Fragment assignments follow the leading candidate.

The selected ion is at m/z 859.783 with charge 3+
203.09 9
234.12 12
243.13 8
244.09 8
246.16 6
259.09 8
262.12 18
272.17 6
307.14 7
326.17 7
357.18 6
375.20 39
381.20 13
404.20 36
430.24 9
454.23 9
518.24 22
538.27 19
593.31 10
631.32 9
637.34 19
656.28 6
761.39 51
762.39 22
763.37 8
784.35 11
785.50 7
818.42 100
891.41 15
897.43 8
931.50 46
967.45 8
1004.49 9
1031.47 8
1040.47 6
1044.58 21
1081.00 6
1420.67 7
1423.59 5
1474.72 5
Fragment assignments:
272.17 y2+
430.24 y4+
761.39 y7+
381.20 y7++
818.42 y8+
931.50 y9+
1044.58 y10+
262.12 b2+
375.20 b3+
538.27 b4+
637.34 b5+
967.45 b8+
1420.67 b12+
234.12 a2+
244.09 QD internal
326.17 DPI internal
357.18 IDQ internal
454.23 QDPI internal
Top candidate: NFLYVSQDPIDQLLLGPAYGTPR
Match probability: 99%
Modified residues: none
Monoisotopic mass: 2576.3275 Da
Backbone bonds with an ion: 12 of 22
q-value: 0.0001
Source protein: acetyl-CoA C-acyltransferase (PSYICH_LOCUS14316, A0A9P0DD85)
Position in protein: 335-357

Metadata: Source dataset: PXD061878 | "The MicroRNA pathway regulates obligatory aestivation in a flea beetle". The sample was taken from Psylliodes chrysocephalus. Experimental condition: material: whole body, adult females (pool of 4). Protein cleavage by trypsin. The peptide ions were fragmented by HCD; the mass spectrometer was Q Exactive.